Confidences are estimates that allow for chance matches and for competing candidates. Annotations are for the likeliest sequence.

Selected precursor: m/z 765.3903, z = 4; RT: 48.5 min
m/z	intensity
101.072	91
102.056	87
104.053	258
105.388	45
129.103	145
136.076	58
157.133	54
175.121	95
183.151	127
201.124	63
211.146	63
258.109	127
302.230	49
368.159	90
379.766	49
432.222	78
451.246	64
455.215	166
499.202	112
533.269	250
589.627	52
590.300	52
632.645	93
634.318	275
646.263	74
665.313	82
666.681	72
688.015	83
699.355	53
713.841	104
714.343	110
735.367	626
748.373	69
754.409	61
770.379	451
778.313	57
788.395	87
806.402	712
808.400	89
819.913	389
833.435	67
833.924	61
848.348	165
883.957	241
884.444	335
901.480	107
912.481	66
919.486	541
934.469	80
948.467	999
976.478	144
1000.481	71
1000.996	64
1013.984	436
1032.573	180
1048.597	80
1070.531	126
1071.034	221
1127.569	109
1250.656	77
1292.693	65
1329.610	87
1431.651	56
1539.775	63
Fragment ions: none
Proposed peptide: no reliable match
Neutral mass: 3057.532 Da

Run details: Source species: Desulfofundulus sp. TPOSR. Sample conditions: strain: TPOSR (DSM 110707); genome: GCF_011393055.1; material: cells; treatment: lactate (20 mM) as electron donor; time: mid-exponential phase. enzyme=trypsin. The mass spectrometer used was Orbitrap Exploris 480, with HCD as the fragmentation method.